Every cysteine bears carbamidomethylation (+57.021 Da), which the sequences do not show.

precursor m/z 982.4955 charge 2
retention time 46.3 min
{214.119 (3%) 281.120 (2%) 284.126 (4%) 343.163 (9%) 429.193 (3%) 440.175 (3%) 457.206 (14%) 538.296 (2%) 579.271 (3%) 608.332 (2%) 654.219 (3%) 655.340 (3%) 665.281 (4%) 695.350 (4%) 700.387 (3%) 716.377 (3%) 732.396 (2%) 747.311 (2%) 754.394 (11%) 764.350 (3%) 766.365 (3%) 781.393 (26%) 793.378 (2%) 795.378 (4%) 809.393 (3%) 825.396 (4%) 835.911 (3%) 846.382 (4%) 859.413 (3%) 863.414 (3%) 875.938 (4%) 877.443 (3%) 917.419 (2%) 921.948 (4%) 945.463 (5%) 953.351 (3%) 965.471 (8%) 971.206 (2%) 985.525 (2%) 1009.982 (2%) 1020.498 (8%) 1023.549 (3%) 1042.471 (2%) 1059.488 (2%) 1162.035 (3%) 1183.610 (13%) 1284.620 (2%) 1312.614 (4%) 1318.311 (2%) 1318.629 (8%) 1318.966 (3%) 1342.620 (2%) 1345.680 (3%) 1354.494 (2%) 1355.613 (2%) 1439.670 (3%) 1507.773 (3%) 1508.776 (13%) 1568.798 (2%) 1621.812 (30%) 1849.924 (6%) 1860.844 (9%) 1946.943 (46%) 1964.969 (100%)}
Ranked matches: {"NVENPQVYNIVSSELMK": "90%"}
Formula: C85H138N22O29S
Calculated monoisotopic mass: 1962.9721 Da
Mass error: +2.2 ppm
Share of listed intensity explained: 29%
Bonds covered: 5 of 16
Precursor neutral mass: 1962.976 Da
Residues the ladder does not order: P5-V7, Y8-K17
Assigned peaks: 1183.61 (y10); 1507.77 (y13); 754.39 (y13^2+); 1621.81 (y14); 875.94 (y15^2+); 1849.92 (y16); 214.12 (b2); 343.16 (b3); 457.21 (b4); 781.39 (b7); 440.18 (b4-NH3); 665.28 (b6-NH3); 764.35 (b7-NH3)

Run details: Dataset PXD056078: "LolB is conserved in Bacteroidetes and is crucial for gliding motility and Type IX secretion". The biological material was derived from Flavobacterium johnsoniae. The sample was digested using trypsin. Spectrometer: timsTOF Pro.